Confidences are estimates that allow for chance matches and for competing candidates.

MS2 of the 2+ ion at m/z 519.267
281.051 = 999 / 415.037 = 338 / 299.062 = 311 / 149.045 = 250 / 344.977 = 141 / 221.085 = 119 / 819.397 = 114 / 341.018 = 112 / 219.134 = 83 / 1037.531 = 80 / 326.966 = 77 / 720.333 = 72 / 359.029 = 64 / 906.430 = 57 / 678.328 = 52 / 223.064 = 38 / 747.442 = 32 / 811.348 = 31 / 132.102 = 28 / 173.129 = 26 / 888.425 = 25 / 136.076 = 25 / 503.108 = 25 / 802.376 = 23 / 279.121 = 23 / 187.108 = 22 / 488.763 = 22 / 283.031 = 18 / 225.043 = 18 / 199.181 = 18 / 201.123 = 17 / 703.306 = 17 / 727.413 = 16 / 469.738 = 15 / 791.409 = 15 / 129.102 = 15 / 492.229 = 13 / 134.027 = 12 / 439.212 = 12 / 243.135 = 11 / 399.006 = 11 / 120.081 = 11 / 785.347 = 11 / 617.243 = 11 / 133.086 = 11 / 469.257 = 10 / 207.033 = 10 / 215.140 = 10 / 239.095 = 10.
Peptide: KENFSNVSL - 90%
Elemental formula: C45H72N12O16
Explained intensity: 16%
Bonds covered: 3 of 8
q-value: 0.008
Taxon: Homo sapiens
Observed mass: 1036.519 Da
Annotation: {"120.081": "F immonium", "132.102": "y1", "201.123": "y2-18", "219.134": "y2", "703.306": "b6-17", "720.333": "b6", "791.409": "a7", "802.376": "b7-17", "819.397": "b7", "888.425": "b8-18", "906.430": "b8", "1037.531": "prec"}

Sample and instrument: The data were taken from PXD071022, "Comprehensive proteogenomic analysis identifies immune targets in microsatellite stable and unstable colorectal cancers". The material is from Homo sapiens. Conditions of this sample: material: primary tumor tissue (colon); clinical group: colorectal adenocarcinoma; extract: HLA class I peptides (W6/32 immunoprecipitation). Take into account that no protease digestion was applied to these peptides. The mass spectrometer was Orbitrap Ascend.